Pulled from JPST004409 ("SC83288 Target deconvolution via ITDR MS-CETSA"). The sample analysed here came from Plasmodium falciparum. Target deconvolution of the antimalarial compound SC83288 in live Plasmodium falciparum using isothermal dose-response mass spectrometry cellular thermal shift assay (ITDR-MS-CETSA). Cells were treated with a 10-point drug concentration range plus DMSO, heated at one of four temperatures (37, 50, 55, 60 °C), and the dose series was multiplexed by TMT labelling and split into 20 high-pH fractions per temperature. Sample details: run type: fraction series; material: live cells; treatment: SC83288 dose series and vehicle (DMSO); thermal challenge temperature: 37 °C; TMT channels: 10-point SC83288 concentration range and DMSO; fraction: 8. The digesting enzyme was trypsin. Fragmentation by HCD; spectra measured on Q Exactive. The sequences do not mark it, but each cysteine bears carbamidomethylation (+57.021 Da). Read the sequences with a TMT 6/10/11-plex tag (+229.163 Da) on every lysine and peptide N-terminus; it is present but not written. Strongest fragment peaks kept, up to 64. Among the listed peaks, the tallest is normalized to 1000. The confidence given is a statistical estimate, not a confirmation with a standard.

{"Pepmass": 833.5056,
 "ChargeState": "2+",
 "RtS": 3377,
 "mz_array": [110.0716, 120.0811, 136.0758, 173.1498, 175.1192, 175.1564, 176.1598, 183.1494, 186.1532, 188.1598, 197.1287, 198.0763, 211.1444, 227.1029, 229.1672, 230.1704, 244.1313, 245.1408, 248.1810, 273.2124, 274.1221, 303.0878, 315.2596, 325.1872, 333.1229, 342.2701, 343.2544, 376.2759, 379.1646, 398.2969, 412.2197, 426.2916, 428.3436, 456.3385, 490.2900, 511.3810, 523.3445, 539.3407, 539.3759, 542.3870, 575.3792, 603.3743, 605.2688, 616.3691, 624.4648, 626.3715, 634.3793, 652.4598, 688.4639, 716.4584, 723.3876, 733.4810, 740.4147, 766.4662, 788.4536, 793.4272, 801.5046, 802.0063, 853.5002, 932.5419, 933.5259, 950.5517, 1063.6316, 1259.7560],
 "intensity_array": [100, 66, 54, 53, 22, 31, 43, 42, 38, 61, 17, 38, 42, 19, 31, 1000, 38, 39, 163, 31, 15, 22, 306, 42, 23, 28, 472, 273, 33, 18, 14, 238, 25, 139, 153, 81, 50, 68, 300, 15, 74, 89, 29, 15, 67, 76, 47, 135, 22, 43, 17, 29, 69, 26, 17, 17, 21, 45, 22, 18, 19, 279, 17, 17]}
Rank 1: LM(ox)LIPLNSYK - very strong, 99%
PTMs: oxidation on M2
Calculated monoisotopic mass: 1664.9941 Da
Error: +1.5 ppm
Neutral mass: 1664.997 Da
Interpreted peaks:
imm(Y): 136.0758
tag ion: 230.1704
a1: 315.2596
int. PLN: 325.1872
b1: 343.2544
y1: 376.2759
int. PLNS: 412.2197
b2-CH4SO: 426.2916
b2: 490.2900
y2: 539.3407
b3-CH4SO: 539.3759
a3: 575.3792
b3: 603.3743
y3: 626.3715
b4-CH4SO: 652.4598
a4: 688.4639
b4: 716.4584
y4-NH3: 723.3876
y4: 740.4147
p-CH4SO++: 801.5046
y5: 853.5002
y6-H2O: 932.5419
y6-NH3: 933.5259
y6: 950.5517
y7: 1063.6316
y9-CH4SO: 1259.7560